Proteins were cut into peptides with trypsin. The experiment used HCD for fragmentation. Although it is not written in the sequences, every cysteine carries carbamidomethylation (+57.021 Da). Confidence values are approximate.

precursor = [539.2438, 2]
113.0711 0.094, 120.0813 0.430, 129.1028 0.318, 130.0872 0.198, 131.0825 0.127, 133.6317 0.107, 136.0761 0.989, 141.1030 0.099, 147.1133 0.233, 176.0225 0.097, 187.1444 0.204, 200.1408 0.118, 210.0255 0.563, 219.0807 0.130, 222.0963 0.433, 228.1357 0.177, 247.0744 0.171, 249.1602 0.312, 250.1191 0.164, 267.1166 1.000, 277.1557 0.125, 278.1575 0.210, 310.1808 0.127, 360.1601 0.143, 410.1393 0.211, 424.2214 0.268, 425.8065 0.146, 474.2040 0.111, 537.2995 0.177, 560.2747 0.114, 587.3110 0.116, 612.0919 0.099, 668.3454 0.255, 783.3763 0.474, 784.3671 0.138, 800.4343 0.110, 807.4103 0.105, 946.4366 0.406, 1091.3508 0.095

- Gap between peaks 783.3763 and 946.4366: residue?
  Gap: 163.0603 | Match: tyrosine (Y) | Residue mass: 163.0633

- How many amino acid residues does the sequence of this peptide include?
  The peptide has 8 residues.

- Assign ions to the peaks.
  a2 (267.1166); immonium Y (136.0761); y6 (783.3763); y7 (946.4366); y1-H2O (129.1028); y3 (424.2214); y5 (668.3454); y1 (147.1133); b3 (410.1393); y1-NH3 (130.0872); int LN (228.1357); y4 (537.2995); int DM (247.0744); int DML (360.1601); int DM-CO (219.0807); y2 (310.1808); int LN-CO (200.1408); int DMLN (474.2040)

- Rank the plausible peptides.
  MYDMLNYK - very strong

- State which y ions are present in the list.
  y1, y2, y3, y4, y5, y6 and y7.

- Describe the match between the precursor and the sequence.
  The calculated value is m/z 539.2408, and the resulting error is +5.5 ppm.